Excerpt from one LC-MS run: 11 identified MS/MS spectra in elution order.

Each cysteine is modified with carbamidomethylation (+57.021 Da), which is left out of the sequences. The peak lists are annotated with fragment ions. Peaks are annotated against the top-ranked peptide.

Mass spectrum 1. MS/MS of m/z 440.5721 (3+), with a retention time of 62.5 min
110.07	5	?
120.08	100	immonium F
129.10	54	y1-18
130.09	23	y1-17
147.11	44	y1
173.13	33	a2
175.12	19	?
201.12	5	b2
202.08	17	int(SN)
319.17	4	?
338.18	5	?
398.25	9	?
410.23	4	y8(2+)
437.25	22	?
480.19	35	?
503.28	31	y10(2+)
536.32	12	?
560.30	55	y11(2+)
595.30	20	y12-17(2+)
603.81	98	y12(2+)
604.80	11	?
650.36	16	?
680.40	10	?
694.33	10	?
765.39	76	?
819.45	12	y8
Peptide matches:
1) LSNSVSRPFGGAK (0.90)

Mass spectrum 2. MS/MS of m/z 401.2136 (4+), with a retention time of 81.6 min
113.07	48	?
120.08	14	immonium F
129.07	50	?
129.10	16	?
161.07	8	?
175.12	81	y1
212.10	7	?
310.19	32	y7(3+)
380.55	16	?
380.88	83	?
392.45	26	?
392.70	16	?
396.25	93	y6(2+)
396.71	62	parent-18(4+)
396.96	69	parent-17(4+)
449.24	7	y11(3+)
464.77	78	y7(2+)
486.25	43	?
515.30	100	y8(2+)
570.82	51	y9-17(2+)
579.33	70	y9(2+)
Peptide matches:
1) QQGMQTHFTVLRR (0.99)

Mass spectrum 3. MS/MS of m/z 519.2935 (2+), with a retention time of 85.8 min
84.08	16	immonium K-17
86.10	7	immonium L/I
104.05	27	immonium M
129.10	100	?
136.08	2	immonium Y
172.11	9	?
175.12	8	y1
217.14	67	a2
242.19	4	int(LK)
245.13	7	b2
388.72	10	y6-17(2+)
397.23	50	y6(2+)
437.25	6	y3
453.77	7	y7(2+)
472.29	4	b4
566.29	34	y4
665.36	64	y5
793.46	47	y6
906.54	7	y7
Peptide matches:
1) MLKVEVYR (0.99)

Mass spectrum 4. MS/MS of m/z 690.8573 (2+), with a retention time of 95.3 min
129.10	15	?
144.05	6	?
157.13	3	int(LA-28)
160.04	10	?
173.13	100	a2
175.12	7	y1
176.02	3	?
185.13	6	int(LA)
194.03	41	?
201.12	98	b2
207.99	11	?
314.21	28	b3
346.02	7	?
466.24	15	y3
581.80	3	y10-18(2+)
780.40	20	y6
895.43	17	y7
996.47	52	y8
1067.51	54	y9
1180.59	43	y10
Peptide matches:
1) TVLATDNSIYQR (0.99)

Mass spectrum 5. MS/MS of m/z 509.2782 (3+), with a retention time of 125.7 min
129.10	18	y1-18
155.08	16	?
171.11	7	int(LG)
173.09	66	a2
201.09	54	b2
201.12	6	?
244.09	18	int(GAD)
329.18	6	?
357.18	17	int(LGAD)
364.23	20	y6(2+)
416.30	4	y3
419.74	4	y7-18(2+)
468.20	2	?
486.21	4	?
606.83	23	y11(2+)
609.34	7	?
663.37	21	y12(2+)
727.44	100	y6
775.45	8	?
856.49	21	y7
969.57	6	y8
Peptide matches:
1) AELGADLEPVDRLK (0.90)

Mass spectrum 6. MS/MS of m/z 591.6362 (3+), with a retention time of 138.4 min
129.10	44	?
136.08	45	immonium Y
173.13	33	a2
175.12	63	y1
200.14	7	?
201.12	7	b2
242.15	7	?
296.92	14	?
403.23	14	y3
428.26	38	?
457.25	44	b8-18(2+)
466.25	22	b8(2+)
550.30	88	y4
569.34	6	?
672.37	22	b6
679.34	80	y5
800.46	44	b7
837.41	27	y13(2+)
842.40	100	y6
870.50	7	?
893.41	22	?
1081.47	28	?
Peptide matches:
1) VTLRSDKMYEFLDR (0.99)

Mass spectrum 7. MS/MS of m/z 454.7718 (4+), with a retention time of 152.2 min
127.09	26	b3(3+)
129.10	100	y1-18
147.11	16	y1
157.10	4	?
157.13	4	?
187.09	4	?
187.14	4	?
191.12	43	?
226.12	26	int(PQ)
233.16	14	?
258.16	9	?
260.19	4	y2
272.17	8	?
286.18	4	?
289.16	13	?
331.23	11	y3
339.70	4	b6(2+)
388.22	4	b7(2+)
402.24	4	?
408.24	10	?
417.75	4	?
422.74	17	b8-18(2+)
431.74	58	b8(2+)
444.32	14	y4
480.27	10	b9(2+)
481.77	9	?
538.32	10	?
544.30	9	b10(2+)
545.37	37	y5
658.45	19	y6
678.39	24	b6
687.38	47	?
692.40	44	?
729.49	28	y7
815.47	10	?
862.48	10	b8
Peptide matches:
1) KIHEGLPSPQALTLALK (0.99)
Probably co-isolated: VWIFKGEVIGGR/3 at m/z 454.26, with y3 289.16, y4 402.24, y7 687.38, y8 815.47

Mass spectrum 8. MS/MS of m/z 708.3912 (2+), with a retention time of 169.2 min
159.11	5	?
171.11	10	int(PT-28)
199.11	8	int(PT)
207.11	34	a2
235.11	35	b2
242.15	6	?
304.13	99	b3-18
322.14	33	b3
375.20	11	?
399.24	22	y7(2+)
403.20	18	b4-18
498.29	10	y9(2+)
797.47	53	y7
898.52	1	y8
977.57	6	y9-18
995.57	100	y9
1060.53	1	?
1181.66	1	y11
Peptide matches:
1) SFSVPTPPLETLK (0.90)

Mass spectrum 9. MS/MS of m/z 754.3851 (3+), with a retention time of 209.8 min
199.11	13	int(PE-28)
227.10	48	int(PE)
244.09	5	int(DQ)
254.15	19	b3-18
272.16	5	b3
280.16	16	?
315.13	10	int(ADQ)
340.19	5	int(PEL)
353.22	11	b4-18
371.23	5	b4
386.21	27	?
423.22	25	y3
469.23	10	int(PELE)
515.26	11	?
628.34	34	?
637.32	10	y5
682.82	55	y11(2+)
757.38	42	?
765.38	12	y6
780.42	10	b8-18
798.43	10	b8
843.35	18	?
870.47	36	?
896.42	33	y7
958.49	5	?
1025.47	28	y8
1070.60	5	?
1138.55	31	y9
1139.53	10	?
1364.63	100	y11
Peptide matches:
1) VATVIADQVPELEMQDVFEK (0.99)

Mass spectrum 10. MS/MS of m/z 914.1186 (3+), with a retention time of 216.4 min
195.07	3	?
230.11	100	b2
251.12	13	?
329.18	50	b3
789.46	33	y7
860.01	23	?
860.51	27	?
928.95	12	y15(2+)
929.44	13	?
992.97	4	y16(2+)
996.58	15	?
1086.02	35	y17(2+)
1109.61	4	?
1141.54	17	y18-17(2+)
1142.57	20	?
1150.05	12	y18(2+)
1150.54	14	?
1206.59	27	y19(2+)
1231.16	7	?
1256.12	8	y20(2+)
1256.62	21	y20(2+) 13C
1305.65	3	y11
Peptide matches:
1) TQVLQWQFFEQYSHEPYIAVAR (0.90)

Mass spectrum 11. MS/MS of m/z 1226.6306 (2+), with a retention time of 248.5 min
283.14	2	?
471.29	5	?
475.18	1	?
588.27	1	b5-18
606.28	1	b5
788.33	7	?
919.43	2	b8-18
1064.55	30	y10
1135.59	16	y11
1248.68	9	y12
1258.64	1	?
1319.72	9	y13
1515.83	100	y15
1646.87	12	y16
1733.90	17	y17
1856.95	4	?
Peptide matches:
1) LFDETLSMPVALAPVGLTGMYAR (0.90)

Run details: The material is from Pseudomonas putida KT2440. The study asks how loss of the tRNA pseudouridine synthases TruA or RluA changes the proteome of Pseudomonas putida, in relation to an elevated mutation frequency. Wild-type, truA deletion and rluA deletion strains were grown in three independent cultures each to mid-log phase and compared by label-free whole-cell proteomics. Conditions of this sample: strain: PaW85 (KT2440 isogenic); material: whole cells; genotype: rluA deletion; medium: M9 glucose + casamino acids; time: mid-log phase. Proteolysis was carried out with trypsin. The spectra were recorded on LTQ Orbitrap XL.